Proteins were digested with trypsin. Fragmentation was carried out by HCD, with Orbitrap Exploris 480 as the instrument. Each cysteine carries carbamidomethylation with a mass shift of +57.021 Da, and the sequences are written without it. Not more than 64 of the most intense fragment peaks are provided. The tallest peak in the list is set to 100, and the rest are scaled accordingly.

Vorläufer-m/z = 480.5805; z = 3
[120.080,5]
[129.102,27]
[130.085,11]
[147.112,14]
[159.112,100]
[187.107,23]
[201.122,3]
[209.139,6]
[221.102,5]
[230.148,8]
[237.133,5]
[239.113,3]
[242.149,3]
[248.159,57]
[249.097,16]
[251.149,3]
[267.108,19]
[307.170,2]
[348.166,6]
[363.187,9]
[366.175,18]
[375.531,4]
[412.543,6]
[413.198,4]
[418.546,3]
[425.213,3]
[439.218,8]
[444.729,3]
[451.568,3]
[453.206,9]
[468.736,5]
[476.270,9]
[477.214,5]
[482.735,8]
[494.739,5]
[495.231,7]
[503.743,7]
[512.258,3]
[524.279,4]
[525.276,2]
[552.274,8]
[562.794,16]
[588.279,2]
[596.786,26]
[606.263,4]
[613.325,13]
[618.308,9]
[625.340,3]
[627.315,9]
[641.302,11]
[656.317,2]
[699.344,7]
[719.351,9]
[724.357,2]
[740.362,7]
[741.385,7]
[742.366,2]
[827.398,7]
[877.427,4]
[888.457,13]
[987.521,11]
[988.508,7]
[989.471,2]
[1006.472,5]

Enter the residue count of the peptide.
A total of 12 residues.

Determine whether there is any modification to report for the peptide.
No reportable modification.

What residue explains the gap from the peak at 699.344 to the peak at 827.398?
The match is glutamine (Q): gap 128.054, residue mass 128.059.

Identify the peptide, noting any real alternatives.
SVEHVFQHLDTK
Reliability: near certain, 99%

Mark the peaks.
147.112 = y_1, 248.159 = y_2, 363.187 = y_3, 476.270 = y_4, 613.325 = y_5, 307.170 = y_5²⁺, 741.385 = y_6, 888.457 = y_7, 444.729 = y_7²⁺, 987.521 = y_8, 562.794 = y_9²⁺, 375.531 = y_9³⁺, 627.315 = y_10²⁺, 418.546 = y_10³⁺, 451.568 = y_11³⁺, 187.107 = b_2, 453.206 = b_4, 552.274 = b_5, 699.344 = b_6, 827.398 = b_7, 482.735 = b_8²⁺, 596.786 = b_10²⁺, 129.102 = y_1-H2O, 130.085 = y_1-NH3, 230.148 = y_2-H2O, 724.357 = y_6-NH3, 618.308 = y_10-H2O²⁺, 588.279 = b_10-NH3²⁺, 159.112 = a_2, 425.213 = a_4, 524.279 = a_5, 209.139 = int HV-CO, 237.133 = int HV, 239.113 = int EH-CO, 249.097 = int EH-H2O, 251.149 = int HL, 267.108 = int EH, 348.166 = int VEH-H2O, 366.175 = int VEH, 512.258 = int HVFQ, 120.080 = imm(F)